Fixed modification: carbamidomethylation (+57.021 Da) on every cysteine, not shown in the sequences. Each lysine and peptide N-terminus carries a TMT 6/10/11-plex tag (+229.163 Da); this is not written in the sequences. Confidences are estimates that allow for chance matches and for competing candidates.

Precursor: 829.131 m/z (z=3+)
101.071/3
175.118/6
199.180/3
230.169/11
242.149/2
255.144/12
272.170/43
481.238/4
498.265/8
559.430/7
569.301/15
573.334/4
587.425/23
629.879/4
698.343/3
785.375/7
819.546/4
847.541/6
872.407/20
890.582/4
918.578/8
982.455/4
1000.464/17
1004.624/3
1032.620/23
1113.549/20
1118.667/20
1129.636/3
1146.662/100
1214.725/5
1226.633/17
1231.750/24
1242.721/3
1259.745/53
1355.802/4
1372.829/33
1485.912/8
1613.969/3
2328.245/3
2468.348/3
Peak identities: 175.12: y1 +R, 272.17: y2 +P, 498.27: y4 +PE, 569.30: y5 +A, 698.34: y6 +E, 785.38: y7 +S, 872.41: y8 +S, 1000.46: y9 +Q, 1113.55: y10 +L, 1226.63: y11 +L, 587.43: b1 +K, 847.54: b3 +PY, 918.58: b4 +A, 1032.62: b5 +N, 1146.66: b6 +N, 1259.75: b7 +I, 1372.83: b8 +L, 1485.91: b9 +L, 1613.97: b10 +Q, 255.14: y2-NH3, 481.24: y4-NH3, 982.46: y9-H2O, 1129.64: b6-NH3, 1242.72: b7-NH3, 1355.80: b8-NH3, 559.43: a1, 819.55: a3, 890.58: a4, 1004.62: a5, 1118.67: a6, 1231.75: a7, 242.15: int(LQ), 101.07: imm Q, 230.17: cleaved tag
Possible peptides:
1) KPYANNILLQSSEAPEPR	firm, 99%
Mods: only the fixed ones
Formula: C105[13C]8H183N27[15N]2O33
Explained intensity: 96%
Cleavages seen: 15 of 17
Protein match: HP domain-containing protein (NEMVEDRAFT_v1g203827, A7RY13)
Neutral mass: 2484.371 Da
Order taken from the database: P2-Y3, P15-E16

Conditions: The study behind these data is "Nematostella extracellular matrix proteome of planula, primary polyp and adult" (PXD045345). Biological source: Nematostella vectensis. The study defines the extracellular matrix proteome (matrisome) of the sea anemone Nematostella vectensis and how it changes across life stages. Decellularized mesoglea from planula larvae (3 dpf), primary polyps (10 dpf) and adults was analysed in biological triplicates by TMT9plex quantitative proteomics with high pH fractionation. Sample details: material: decellularized mesoglea (extracellular matrix). Protease for the digest: trypsin. MS used: Q Exactive.